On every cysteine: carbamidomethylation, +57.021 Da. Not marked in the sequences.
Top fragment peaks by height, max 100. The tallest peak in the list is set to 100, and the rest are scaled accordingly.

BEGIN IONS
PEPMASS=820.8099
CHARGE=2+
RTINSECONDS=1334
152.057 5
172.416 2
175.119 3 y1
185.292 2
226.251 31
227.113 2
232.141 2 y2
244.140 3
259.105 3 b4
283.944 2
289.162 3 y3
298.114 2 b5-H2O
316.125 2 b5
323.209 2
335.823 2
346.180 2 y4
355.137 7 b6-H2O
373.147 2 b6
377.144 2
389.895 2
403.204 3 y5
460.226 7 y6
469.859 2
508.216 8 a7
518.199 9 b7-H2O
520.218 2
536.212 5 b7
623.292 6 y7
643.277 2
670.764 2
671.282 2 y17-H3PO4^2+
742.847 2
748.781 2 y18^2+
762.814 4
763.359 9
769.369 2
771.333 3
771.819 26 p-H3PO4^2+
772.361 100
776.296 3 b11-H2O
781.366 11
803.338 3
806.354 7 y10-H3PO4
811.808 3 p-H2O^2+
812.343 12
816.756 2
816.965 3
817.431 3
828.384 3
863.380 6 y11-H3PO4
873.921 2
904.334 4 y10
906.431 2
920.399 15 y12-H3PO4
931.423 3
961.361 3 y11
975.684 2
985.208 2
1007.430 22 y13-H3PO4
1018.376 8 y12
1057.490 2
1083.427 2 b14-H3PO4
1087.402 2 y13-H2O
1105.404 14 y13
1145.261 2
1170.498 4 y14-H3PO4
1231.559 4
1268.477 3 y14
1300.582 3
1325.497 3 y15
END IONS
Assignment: SGGGGGYSGGGGS[+79.9663]YGGGGGR
Match confidence: very strong, 99%
Elemental formula: C61H90N23O29P
Monoisotopic mass: 1639.6012 Da
Precursor mass error: +2.4 ppm
Matched intensity: 45%
Backbone bonds with an ion: 15 of 19
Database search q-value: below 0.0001
Neutral mass: 1639.605 Da

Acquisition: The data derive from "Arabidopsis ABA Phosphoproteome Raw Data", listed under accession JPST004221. Material from Arabidopsis thaliana was analysed. Digestion was done with trypsin. Spectra were acquired by HCD fragmentation; the instrument was Q Exactive.